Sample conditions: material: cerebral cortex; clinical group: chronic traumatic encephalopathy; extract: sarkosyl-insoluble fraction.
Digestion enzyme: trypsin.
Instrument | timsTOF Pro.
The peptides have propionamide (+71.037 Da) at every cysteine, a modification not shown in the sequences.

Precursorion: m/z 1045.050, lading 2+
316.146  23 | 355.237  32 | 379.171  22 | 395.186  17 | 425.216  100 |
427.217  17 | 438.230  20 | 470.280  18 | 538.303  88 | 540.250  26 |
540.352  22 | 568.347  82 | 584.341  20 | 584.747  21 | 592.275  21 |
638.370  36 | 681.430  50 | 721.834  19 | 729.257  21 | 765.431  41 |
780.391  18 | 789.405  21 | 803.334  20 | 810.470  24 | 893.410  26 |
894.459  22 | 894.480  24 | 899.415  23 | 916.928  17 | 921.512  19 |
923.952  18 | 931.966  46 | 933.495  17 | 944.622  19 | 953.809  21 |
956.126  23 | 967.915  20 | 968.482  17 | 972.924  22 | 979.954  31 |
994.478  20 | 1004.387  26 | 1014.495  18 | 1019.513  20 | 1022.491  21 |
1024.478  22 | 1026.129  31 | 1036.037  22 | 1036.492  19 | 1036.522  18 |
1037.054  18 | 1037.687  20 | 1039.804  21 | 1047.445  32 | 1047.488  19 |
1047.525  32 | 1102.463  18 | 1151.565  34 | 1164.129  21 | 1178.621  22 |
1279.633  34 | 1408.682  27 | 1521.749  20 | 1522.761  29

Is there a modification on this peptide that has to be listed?
Modifications to report: none.

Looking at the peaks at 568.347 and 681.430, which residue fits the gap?
The spacing comes out at 113.083. That corresponds to leucine or isoleucine (L/I), residue mass 113.084.

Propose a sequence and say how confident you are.
LLQNVLEQEQEQVLYSR
Match confidence: 99%

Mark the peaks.
425.216 y3, 538.303 y4, 568.347 b5, 681.430 b6, 931.966 y15^2+, 765.431 y6, 1151.565 y9, 1279.633 y10, 355.237 b3, 1522.761 y12 iso1, 1408.682 y11, 810.470 b7, 1178.621 b10-17, 540.352 a5, 894.459 y7, 1036.037 precursor-18^2+, 1521.749 y12, 921.512 b8-17, 1036.522 precursor-17^2+

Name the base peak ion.
The signal at m/z 425.216 corresponds to y3, namely the last 3 residues (YSR), charge 1+.

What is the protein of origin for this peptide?
Nesprin-1 (SYNE1, Q8NF91), residues 6312 to 6328.

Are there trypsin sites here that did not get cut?
The peptide contains none.

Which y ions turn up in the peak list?
y3, y4, y6, y7, y9, y10, y11, y12 and y15.